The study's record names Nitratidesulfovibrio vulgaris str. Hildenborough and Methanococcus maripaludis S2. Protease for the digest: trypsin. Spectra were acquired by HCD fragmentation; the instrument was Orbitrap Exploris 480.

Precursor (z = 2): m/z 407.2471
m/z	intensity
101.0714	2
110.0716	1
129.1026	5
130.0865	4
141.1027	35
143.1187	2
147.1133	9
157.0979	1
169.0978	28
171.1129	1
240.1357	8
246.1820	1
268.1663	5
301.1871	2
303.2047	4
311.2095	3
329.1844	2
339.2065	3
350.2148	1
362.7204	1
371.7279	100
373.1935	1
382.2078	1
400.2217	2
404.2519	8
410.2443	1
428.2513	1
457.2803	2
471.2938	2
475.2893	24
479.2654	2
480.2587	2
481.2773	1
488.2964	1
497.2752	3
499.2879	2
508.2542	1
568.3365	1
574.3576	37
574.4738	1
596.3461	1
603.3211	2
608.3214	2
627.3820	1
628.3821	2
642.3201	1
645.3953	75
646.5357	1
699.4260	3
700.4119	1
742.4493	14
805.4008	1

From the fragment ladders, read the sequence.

In neutral form, the 2+ precursor at m/z 407.2471 has a mass of 812.480 Da.

With water plus a proton (19.018) as the starting point, the y ladder from the C-terminus reads:
y1 147.1133: +128.0955 = K
y2 246.1820: +99.0687 = V
y3 303.2047: +57.0227 = G
y4 404.2519: +101.0472 = T
y5 475.2893: +71.0374 = A
y6 574.3576: +99.0683 = V
y7 645.3953: +71.0377 = A
y8 742.4493: +97.0540 = P
Intact peptide (MH+) less the final y ion: 71.04 = A

b series from the N-terminal end, starting value H+ (1.007):
b2 169.0978: +168.0905 = perhaps A + P (order unknown)
b3 240.1357: +71.0379 = A
b4 339.2065: +99.0708 = V
b5 410.2443: +71.0378 = A

The matched peptide is APAVATGVK, calculated mass 812.476 Da.

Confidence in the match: 99%
Labelled peaks: 147.1133 [y_1] | 246.1820 [y_2] | 303.2047 [y_3] | 404.2519 [y_4] | 475.2893 [y_5] | 574.3576 [y_6] | 645.3953 [y_7] | 742.4493 [y_8] | 371.7279 [y_8²⁺] | 169.0978 [b_2] | 240.1357 [b_3] | 339.2065 [b_4] | 410.2443 [b_5] | 129.1026 [y_1-H2O] | 130.0865 [y_1-NH3] | 457.2803 [y_5-H2O] | 627.3820 [y_7-H2O] | 362.7204 [y_8-H2O²⁺] | 141.1027 [a_2] | 311.2095 [a_4] | 143.1187 [int. AV-CO] | 157.0979 [int. GV] | 171.1129 [int. AV] | 268.1663 [int. PAV] | 329.1844 [int. VATG] | 497.2752 [int. PAVATG]